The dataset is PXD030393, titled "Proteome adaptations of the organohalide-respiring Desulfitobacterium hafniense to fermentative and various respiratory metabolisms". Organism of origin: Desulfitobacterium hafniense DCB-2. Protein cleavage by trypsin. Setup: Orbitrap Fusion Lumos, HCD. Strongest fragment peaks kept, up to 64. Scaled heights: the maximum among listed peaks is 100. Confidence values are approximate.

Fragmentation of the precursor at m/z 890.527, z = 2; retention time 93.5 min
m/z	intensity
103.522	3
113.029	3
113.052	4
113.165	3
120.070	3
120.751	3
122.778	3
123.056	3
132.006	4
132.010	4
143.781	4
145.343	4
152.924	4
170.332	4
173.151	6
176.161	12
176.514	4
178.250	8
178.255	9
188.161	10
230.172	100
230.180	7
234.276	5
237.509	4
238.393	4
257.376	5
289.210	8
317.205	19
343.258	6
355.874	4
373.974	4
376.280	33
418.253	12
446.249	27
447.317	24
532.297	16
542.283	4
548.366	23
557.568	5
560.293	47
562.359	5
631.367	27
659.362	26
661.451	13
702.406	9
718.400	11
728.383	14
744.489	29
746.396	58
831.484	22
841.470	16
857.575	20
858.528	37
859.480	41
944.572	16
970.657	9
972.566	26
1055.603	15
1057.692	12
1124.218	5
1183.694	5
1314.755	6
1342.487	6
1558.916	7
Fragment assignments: 376.280 is y1 +K[TMT6plex] | 447.317 is y2 +A | 548.366 is y3 +T | 661.451 is y4 +L | 317.205 is b1 +[TMT6plex]-S | 446.249 is b2 +E | 560.293 is b3 +N | 659.362 is b4 +V | 746.396 is b5 +S | 859.480 is b6 +I | 972.566 is b7 +I | 744.489 is y5-CH4SO | 857.575 is y6-CH4SO | 970.657 is y7-CH4SO | 1057.692 is y8-CH4SO | 542.283 is b3-H2O | 728.383 is b5-H2O | 841.470 is b6-H2O | 1055.603 is b8-CH4SO | 289.210 is a1 | 418.253 is a2 | 532.297 is a3 | 631.367 is a4 | 718.400 is a5 | 831.484 is a6 | 944.572 is a7 | 858.528 is parent-CH4SO 2+ | 230.172 is cleaved tag
Proposed peptide: [TMT6plex]-SENVSIIM[Oxidation]LTAK[TMT6plex]
Chance of being right: 99%
PTMs: a TMT 6/10/11-plex tag on the N-terminus, oxidation on M8 and a TMT 6/10/11-plex tag on K12
Molecular formula: C72[13C]8H140N16[15N]2O24S
Monoisotopic mass: 1779.0218 Da
Share of listed intensity explained: 79%
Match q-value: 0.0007
From protein: Stage 0 sporulation protein A homolog (Dhaf_1005, B8FYH8)
Residues: 75-86
Neutral mass: 1779.039 Da